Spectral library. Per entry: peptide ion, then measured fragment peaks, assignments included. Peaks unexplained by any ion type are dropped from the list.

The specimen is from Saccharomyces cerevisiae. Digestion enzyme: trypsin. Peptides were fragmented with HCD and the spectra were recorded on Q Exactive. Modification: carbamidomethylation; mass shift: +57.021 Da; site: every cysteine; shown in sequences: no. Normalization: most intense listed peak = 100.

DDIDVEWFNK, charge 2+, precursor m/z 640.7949
102.055,17 imm(E)
120.081,22 imm(F)
129.103,35 y1-H2O
130.086,15 y1-NH3
147.113,30 y1
159.092,19 imm(W)
187.108,8 DV-CO internal
201.124,24 DI-CO internal
203.067,32 a2
215.103,11 DV internal
229.118,32 DI internal
231.061,75 b2
244.131,6 y2-NH3
261.156,47 y2
316.153,8 a3
326.136,6 b3-H2O
328.187,5 IDV internal
344.145,40 b3
408.224,50 y3
415.201,6 VEW internal
441.162,11 b4-H2O
459.173,30 b4
530.226,14 DVEW internal
577.278,5 y4-NH3
594.304,43 y4
687.280,5 b6
705.339,7 y5-H2O
723.344,58 y5
822.417,50 y6
937.443,100 y7
Confidence: very high, 99%

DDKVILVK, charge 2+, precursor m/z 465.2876
72.082,31 imm(V)
84.082,24 imm(K-NH3)
86.097,100 imm(L/I)
88.040,4 a1
129.103,38 y1-H2O
130.087,15 y1-NH3
147.113,29 y1
203.067,2 a2
246.181,3 y2
341.746,3 y6-NH3(2+)
350.260,3 y6(2+)
359.268,2 y3
407.777,8 y7(2+)
440.214,2 b4-H2O
472.348,4 y4
571.307,5 b5
571.416,4 y5
684.391,3 b6
Confidence: very high, 99%

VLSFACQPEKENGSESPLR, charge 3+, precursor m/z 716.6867
175.119,8 y1
185.165,62 a2
213.160,32 b2
282.181,6 b3-H2O
300.194,7 b3
388.148,5 ENGS internal
472.292,10 y4
483.256,5 QPEK internal
671.831,27 y12(2+)
688.359,7 y6
745.386,9 y7
815.882,15 y14(2+)
842.893,7 y15-NH3(2+)
851.401,25 y15(2+)
859.431,10 y8
916.426,6 y16-NH3(2+)
924.934,24 y16(2+)
959.940,11 y17-NH3(2+)
968.448,100 y17(2+)
1024.993,5 y18(2+)
1025.502,9 y18(2+) 13C
Confidence: very high, 99%